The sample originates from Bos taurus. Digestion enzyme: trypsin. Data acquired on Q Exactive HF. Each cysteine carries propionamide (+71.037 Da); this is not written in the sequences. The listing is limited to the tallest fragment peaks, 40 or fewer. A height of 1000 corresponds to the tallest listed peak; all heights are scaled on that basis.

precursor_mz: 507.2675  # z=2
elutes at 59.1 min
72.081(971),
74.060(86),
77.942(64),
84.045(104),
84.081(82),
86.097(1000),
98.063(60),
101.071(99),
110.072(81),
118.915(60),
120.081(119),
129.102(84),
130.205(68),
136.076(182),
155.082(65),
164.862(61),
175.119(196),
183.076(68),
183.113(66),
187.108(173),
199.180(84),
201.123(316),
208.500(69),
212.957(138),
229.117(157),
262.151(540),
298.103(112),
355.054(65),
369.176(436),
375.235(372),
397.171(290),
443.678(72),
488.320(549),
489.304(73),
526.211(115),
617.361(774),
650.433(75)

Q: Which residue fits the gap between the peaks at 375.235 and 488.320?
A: The gap amounts to 113.085; the matching residue is leucine or isoleucine (L/I) at residue mass 113.084.

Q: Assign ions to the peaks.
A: 86.097: imm. L/I; 72.081: imm. V; 617.361: y5; 488.320: y4; 262.151: y2; 369.176: a4; 375.235: y3; 201.123: LS internal; 397.171: b4; 175.119: y1; 229.117: VE internal; 526.211: b5; 298.103: b3; 84.045: a1; 101.071: imm. Q; 183.076: b2; 183.113: LS-H2O internal; 155.082: a2

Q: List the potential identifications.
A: (pyro)-QADVELLSR (prob. 99%)

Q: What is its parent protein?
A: Ceramide synthase 2 (CERS2, Q3ZBF8), residues 97 to 105.

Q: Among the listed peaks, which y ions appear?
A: y1, y2, y3, y4 and y5.

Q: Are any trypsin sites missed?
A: No.